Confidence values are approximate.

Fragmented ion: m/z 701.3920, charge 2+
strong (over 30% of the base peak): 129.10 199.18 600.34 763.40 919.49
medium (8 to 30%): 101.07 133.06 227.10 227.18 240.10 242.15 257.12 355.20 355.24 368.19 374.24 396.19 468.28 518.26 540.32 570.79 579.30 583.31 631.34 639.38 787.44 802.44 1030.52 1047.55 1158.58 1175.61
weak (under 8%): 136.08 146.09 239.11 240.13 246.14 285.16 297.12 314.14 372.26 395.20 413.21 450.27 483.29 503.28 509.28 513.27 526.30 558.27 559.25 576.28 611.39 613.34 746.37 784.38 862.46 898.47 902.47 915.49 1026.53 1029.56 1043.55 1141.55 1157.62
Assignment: LIQQGVYPEKLN (secure)
Monoisotopic mass: 1400.7664 Da | Precursor mass error: +2.2 ppm | Bond coverage: 10 of 11 | Protein: Nucleotidyl transferase domain-containing protein (Amuc_0031, B2UL89) | Organism: Akkermansia muciniphila | Neutral mass: 1400.769 Da
Annotated peaks: imm(Q) 101.07, y1 133.06, imm(Y) 136.08, a2 199.18, internal-PE 227.10, b2 227.18, internal-IQ 242.15, y2 246.14, internal-QQ 257.12, internal-QGV 285.16, internal-QQG 314.14, internal-PEK 355.20, b3 355.24, y3 374.24, internal-QQGV 413.21, internal-PEKL 468.28, b4 483.29, y4 503.28, internal-YPEK 518.26, b5 540.32, y10-H2O++ 579.30, y5-NH3 583.31, y5 600.34, a6 611.39, b6 639.38, y6-NH3 746.37, y6 763.40, b7 802.44, y7 862.46, y8-NH3 902.47, y8 919.49, y9-NH3 1030.52, y9 1047.55, y10-NH3 1158.58, y10 1175.61

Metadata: Species: Akkermansia muciniphila ATCC BAA-835. Sample conditions: strain: MucT (ATCC BAA-835); material: cells; medium: basal medium; treatment: vehicle control; time: 12 h. Digestion: trypsin. Fragment spectra were generated by HCD and measured on Orbitrap Exploris 480.